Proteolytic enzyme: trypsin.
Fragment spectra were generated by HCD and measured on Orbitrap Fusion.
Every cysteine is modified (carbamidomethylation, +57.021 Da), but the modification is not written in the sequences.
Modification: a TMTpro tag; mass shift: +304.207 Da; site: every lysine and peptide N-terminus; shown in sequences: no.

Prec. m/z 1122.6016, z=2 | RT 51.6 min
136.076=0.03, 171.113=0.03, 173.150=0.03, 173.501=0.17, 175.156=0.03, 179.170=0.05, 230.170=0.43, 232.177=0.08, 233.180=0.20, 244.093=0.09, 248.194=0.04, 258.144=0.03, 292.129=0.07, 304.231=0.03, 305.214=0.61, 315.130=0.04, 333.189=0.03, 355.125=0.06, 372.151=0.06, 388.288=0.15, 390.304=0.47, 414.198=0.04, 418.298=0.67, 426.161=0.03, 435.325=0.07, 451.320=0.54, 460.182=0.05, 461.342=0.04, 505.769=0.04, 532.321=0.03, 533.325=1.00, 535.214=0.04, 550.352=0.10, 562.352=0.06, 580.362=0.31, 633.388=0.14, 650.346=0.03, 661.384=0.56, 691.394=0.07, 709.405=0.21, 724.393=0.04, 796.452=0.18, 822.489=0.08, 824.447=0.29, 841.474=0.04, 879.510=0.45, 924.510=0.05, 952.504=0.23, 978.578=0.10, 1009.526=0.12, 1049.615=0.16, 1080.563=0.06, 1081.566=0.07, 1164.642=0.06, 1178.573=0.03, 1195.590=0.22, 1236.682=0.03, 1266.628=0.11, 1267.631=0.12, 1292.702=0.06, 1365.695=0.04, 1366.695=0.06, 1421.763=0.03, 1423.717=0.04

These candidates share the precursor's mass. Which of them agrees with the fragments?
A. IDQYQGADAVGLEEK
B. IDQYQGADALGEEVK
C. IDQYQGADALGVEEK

A
Totals of matched b and y ions: 19 for A, 14 for B and 16 for C.

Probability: 99%
Marked peaks: {"136.08": "immonium Y", "171.11": "AV internal", "244.09": "DQ internal", "292.13": "QY internal", "305.21": "cleaved tag", "315.13": "GADA internal", "372.15": "QGAD internal", "390.30": "a1", "418.30": "b1", "451.32": "y1", "533.33": "b2", "535.21": "DQYQ internal", "562.35": "y2-H2O", "580.36": "y2", "633.39": "a3", "661.38": "b3", "691.39": "y3-H2O", "709.41": "y3", "796.45": "a4", "822.49": "y4", "824.45": "b4", "879.51": "y5", "924.51": "a5", "952.50": "b5", "978.58": "y6", "1009.53": "b6", "1049.62": "y7", "1080.56": "b7", "1081.57": "b7 iso1", "1164.64": "y8", "1178.57": "b8-NH3", "1195.59": "b8", "1266.63": "b9", "1267.63": "b9 iso1", "1292.70": "y10", "1365.70": "b10", "1366.70": "b10 iso1"}